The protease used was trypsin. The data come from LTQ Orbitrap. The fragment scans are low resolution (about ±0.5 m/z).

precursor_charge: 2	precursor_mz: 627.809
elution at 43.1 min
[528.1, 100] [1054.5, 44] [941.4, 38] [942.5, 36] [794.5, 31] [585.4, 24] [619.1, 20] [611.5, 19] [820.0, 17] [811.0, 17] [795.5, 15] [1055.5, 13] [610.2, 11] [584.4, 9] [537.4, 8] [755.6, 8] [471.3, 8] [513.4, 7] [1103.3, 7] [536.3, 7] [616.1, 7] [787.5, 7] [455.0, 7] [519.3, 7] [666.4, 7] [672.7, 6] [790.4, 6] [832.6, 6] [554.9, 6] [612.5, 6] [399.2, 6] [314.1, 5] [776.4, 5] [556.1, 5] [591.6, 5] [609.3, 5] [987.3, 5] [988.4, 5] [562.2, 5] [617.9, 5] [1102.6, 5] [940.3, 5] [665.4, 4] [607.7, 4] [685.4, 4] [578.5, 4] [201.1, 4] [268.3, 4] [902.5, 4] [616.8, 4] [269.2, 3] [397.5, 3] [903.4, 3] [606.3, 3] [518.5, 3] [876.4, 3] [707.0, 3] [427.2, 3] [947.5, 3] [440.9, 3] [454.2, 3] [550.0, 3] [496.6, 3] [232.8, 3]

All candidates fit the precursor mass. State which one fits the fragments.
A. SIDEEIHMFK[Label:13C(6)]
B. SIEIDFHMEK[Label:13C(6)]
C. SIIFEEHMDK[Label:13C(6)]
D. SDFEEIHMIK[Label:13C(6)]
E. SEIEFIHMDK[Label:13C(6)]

C
Matches (b and y ions) = 5 for A, 6 for B, 15 for C, 4 for D and 8 for E.

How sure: 99%
Marked peaks:
y8^2: 528.1
y8: 1054.5
y7: 941.4
y6: 794.5
parent-18^2: 619.1
y6 iso1: 795.5
y8 iso1: 1055.5
y9^2: 584.4
y4: 536.3
y3: 399.2
y6-18: 776.4
b9: 1102.6
y5: 665.4
b2: 201.1
y2: 268.3